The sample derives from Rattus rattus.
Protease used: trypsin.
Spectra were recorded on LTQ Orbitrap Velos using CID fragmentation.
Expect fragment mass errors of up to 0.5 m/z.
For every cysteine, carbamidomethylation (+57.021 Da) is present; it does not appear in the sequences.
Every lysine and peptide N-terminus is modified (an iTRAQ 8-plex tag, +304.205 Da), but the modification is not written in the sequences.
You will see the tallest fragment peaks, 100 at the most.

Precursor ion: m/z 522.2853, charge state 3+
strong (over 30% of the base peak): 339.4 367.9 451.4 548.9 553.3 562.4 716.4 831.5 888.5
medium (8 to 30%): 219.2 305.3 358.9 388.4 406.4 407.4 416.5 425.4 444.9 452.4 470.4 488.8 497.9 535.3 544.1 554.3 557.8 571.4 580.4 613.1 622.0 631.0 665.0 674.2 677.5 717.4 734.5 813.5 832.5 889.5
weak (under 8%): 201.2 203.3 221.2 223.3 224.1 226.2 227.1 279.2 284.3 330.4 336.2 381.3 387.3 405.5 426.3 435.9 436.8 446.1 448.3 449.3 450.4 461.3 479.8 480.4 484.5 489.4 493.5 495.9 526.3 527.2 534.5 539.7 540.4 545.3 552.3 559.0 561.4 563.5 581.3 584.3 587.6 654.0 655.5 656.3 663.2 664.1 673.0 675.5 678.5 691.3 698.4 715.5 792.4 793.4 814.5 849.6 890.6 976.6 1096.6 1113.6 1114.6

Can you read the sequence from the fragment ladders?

The neutral mass is 1563.834 Da for the 3+ precursor at m/z 522.2853.

Stepping through the y ions from the C-terminus, beginning from water plus a proton (19.018):
y1 451.4: +432.4 = K(+304.21)
y2 580.4: +129.0 = E
y3 677.5: +97.1 = P
y4 734.5: +57.0 = G
y5 849.6: +115.1 = D
Difference between MH+ and the last y ion: 715.2 = a stretch that the mass alone does not identify

With a proton (1.007) as the starting point, the b ladder from the N-terminus reads:
b1 406.4: +405.4 = T with the terminal +304.21
b2 553.3: +146.9 = F
b3 716.4: +163.1 = Y
b4 831.5: +115.1 = D
b5 888.5: +57.0 = G
Subtract the last b ion from the whole peptide (MH+, less water): 658.3 = a stretch that the mass alone does not identify

Peptide match TFYDGPEK; calc. mass 1563.839 Da.

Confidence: 99%
Identified fragments: 339.4 -> y3^2, 358.9 -> y4-18^2 or b3^2, 367.9 -> y4^2, 406.4 -> b1, 407.4 -> b4-18^2, 416.5 -> b4^2 or y5-18^2, 425.4 -> y5^2, 444.9 -> b5^2, 451.4 -> y1, 452.4 -> y1 iso1, 497.9 -> y6-18^2, 535.3 -> b2-18, 548.9 -> b7-18^2, 553.3 -> b2, 554.3 -> b2 iso1, 557.8 -> b7^2, 562.4 -> y2-18, 571.4 -> y7-18^2, 580.4 -> y2, 581.3 -> y2 iso1, 677.5 -> y3, 678.5 -> y3 iso1, 698.4 -> b3-18, 716.4 -> b3, 717.4 -> b3 iso1, 734.5 -> y4, 831.5 -> b4, 832.5 -> b4 iso1, 849.6 -> y5, 888.5 -> b5, 889.5 -> b5 iso1